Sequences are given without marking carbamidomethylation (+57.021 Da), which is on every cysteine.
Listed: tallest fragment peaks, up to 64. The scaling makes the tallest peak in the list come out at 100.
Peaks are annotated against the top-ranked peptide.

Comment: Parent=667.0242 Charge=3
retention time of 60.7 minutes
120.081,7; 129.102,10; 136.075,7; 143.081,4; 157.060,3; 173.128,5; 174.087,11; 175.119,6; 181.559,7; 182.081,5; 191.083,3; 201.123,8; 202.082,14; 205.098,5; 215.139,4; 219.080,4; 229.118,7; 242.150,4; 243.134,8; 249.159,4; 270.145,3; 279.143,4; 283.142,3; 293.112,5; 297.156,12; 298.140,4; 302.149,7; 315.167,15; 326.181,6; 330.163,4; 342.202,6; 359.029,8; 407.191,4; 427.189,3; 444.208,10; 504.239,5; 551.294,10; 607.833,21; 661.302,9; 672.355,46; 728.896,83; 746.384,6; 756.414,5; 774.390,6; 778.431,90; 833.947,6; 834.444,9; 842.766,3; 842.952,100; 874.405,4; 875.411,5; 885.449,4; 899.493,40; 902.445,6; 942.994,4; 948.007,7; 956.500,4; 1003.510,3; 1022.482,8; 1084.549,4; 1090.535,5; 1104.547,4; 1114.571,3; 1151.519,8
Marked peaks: 173.13 (internal SL-CO), 174.09 (a2), 175.12 (y1), 201.12 (internal SL), 202.08 (b2), 215.14 (internal LE-CO), 229.12 (internal EV), 242.15 (internal IQ), 243.13 (internal LE), 270.15 (internal TPA), 297.16 (b3-H2O), 298.14 (b3-NH3), 315.17 (b3), 326.18 (y3-NH3), 330.16 (internal SLE), 342.20 (internal LEV), 444.21 (b4), 551.29 (y11^2), 607.83 (y12^2), 672.36 (y13^2), 728.90 (y14^2), 746.38 (y8), 778.43 (y15^2), 833.95 (y16-H2O^2), 834.44 (y16-NH3^2), 842.95 (y16^2), 885.45 (y9-NH3), 899.49 (y17^2), 1084.55 (y11-NH3)
Best candidate: NSLEVIEIQARSSAGTPAR
Probability: 0.99
Error: +0.7 ppm
Matched intensity: 75%
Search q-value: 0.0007
Source protein: Citron Rho-interacting kinase (CIT, O14578)
Location: 1845-1863
Taxon: Homo sapiens
Specificity: one end was not made by the enzyme
Order not shown by the fragments: N1-S2, Q9-R11, S12-A18

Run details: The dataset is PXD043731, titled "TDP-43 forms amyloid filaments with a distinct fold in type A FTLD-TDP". Organism of origin: Homo sapiens. Enzyme used for proteolysis: chymotrypsin. Fragmentation by HCD; spectra measured on Orbitrap Eclipse.